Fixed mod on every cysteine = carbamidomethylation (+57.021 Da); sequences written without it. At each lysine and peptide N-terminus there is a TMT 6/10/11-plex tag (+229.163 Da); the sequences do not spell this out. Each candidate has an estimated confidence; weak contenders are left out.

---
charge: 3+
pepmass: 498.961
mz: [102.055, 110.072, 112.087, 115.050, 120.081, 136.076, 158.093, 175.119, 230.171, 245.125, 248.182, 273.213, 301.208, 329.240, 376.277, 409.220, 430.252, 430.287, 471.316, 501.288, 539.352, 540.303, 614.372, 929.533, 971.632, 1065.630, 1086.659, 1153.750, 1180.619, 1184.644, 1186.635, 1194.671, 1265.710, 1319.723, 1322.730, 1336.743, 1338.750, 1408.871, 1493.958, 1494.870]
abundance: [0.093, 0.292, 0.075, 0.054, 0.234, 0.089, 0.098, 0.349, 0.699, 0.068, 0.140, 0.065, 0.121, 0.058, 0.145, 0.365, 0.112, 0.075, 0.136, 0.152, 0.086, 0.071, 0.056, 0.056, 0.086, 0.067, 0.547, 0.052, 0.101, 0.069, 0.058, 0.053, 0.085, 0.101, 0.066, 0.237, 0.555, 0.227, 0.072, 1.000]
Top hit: AEALKDFSR (almost certain)
PTMs: only the fixed ones
Molecular formula: C61[13C]8H113N15[15N]2O19
Monoisotopic mass: 1493.8608 Da
Explained intensity: 60%
Cleavages seen: 7 of 8
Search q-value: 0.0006
From protein: Rap1 GTPase-activating protein 1 (RAP1GAP, P47736)
Residues: 559-567
Precursor neutral mass: 1493.861 Da
Stretches of unproven order: F7-S8
Marked peaks:
  1494.870 precursor+
  230.171 intact tag
  1086.659 b6+
  409.220 y3+
  175.119 y1+
  120.081 imm. F
  501.288 b3+
  301.208 b1+
  430.252 b2+
  158.093 y1-NH3+
  102.055 imm. E
  971.632 b5+
  112.087 imm. R-NH3
  245.125 y2-NH3+
  1065.630 y7+
  273.213 a1+
  614.372 b4+
  1194.671 y8+

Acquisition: The sample under study is from Homo sapiens. Sample conditions: strain: iPSC line with NKX2-1 GFP and SFTPC tdTomato reporters; material: iPSC-derived alveolar epithelial type 2 cells; genotype: doxycycline-inducible KRAS G12D in AAVS1; extract: whole proteome; tmt mix: doxycycline vs vehicle. For digestion, trypsin was used. Measurements were performed with Q Exactive HF-X as the instrument. Fragment m/z values are singly charged equivalents where a charge could be assigned, and as recorded otherwise.